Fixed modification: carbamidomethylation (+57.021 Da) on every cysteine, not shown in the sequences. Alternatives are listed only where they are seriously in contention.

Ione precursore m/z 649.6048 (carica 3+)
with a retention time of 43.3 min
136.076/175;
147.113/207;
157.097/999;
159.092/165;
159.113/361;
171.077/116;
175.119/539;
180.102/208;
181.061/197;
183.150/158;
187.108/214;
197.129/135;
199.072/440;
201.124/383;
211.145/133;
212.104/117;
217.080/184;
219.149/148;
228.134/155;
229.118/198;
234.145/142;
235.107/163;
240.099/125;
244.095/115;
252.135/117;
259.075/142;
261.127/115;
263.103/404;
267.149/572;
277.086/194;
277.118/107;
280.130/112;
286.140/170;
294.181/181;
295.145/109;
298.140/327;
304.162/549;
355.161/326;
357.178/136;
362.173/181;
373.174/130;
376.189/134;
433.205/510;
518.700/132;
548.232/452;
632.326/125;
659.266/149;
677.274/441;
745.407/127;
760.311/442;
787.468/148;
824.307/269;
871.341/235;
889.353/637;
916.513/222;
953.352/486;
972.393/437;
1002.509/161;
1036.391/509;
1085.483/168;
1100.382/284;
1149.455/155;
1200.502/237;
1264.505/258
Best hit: GVESVFDIM(+15.99)EM(+15.99)EDEER [confident, 99%]
Backbone bonds with an ion: 11 of 15 | Species: Homo sapiens | Observed mass: 1945.793 Da | Order not shown by the fragments: G1-V2, V5-I8
Peak identities: b2 = 157.097, y1 = 175.119, b3 = 286.140, y2 = 304.162, b4-H2O = 355.161, internal-VFD = 362.173, b4 = 373.174, internal-FDI = 376.189, y3 = 433.205, y4 = 548.232, y5-H2O = 659.266, y5 = 677.274, y6-CH4SO = 760.311, y6 = 824.307, y7-CH4SO = 889.353, y7 = 953.352, y8-CH4SO = 1036.391, y8 = 1100.382, y10-CH4SO = 1264.505

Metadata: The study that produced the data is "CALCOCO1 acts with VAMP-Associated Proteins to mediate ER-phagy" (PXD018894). Source organism: Homo sapiens. Experimental condition: strain: Flp-In T-REx HEK293; material: cell lysate; genotype: stable expression of EGFP-CALCOCO1; treatment: bait: EGFP-CALCOCO1; extract: GFP immunoprecipitate. Protease used: trypsin. Acquisition: HCD on Q Exactive.